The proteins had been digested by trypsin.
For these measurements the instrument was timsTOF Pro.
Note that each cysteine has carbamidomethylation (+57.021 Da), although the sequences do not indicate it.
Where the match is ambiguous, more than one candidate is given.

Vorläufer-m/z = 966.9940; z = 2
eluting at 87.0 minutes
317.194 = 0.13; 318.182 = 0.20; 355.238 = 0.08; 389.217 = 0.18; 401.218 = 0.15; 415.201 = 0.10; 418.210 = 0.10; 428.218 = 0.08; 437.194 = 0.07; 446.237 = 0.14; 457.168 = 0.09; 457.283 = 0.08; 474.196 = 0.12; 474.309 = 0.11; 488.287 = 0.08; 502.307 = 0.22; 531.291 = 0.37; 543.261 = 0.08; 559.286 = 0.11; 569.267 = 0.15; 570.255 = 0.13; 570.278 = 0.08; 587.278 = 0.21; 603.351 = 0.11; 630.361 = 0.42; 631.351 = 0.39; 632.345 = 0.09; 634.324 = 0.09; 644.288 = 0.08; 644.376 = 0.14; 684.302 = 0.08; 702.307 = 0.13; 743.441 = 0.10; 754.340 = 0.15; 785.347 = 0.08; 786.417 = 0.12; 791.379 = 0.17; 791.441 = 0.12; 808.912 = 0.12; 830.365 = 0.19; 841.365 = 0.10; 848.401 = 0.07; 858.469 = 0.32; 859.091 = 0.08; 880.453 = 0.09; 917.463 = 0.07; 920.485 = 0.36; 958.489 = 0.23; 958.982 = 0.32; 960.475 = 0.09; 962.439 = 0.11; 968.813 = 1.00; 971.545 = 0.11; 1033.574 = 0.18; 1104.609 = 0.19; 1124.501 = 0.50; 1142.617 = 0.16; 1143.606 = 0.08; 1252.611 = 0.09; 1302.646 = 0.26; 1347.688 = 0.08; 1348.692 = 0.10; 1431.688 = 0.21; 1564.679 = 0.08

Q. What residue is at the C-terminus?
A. Arginine, i.e. R.

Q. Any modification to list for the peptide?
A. No, none.

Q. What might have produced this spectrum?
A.
* FGLALECGNIDIALEAAR (99%)

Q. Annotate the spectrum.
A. 630.361 = y6, 631.351 = b6, 858.469 = y8, 1302.646 = y12, 958.489 = precursor-NH3^2, 502.307 = b5, 1431.688 = y13, 318.182 = b3, 389.217 = b4, 791.379 = b7, 1142.617 = y11, 446.237 = y4, 317.194 = y3, 962.439 = b9, 971.545 = y9, 474.309 = a5, 603.351 = a6, 743.441 = y7, 428.218 = y4-H2O, 355.238 = int. GLAL, 848.401 = b8
Looks chimeric with: SSQGNIEQAVEFILENR (2+), giving 474.196 = b5, 531.291 = y4, 587.278 = b6, 644.376 = y5, 791.441 = y6, 920.485 = y7, 1347.688 = y11